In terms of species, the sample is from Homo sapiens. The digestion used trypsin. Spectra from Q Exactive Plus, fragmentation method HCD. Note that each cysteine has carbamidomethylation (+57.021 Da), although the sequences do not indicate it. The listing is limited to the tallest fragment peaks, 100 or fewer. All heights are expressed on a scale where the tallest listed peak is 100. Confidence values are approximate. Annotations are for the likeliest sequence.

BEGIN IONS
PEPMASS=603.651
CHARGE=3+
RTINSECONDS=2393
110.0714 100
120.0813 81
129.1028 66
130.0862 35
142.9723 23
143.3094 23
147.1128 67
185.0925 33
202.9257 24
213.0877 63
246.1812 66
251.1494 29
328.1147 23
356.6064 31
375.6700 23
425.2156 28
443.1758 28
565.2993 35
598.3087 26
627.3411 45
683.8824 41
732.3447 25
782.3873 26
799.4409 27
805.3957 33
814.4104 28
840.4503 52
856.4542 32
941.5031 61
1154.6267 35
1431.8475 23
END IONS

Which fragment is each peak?
110.0714 is imm(H), 129.1028 is y1-H2O, 130.0862 is y1-NH3, 147.1128 is y1, 185.0925 is a2, 213.0877 is b2, 246.1812 is y2, 251.1494 is int(HL), 443.1758 is b4, 627.3411 is y11 2+, 683.8824 is y12 2+, 782.3873 is b14 2+, 840.4503 is y7, 856.4542 is y15 2+, 941.5031 is y8, 1154.6267 is y10

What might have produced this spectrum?
PDTELVNVTHLNTEVK [secure]

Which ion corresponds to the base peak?
At m/z 110.0714: imm(H), corresponding to the immonium ion of histidine.

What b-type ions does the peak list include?
b2, b4 and b14.